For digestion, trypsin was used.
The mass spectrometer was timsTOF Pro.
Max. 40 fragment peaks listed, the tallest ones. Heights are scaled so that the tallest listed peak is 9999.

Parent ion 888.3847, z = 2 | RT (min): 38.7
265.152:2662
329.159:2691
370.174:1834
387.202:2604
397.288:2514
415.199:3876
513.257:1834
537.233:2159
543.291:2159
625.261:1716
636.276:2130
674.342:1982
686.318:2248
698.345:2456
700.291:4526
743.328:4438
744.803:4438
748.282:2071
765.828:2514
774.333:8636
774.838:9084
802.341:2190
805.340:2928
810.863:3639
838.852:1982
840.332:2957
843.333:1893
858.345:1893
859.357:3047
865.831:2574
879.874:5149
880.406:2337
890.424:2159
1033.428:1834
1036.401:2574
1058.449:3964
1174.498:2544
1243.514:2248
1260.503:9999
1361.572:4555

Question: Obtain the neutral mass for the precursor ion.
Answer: First m/z − 1.00728, then × 2: 1774.755 Da.

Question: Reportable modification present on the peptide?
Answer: None to report.

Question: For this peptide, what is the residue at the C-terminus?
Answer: Residue: arginine (R).

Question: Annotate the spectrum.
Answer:
1260.50 y11
774.84 y13^2 13C
774.33 y13^2
879.87 parent-NH3^2
1361.57 y12
700.29 b6-H2O
743.33 y6
1058.45 y9
415.20 b3
840.33 y7-H2O
387.20 a3
765.83 y13-NH3^2
1243.51 y11-NH3
838.85 y14^2
858.35 y7
1033.43 b9

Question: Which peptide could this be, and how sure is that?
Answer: VEWTSDTVDNEHMGR
Match confidence: firm

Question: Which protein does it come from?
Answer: E3 ubiquitin-protein ligase PPP1R11 (PPP1R11, O60927), residues 41 to 55.

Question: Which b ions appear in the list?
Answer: b3 and b9.

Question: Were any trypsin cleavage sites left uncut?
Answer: Missed sites: 0.

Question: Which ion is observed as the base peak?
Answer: Peak at m/z 1260.503, assigned y11: the last 11 residues (SDTVDNEHMGR), charge 1+.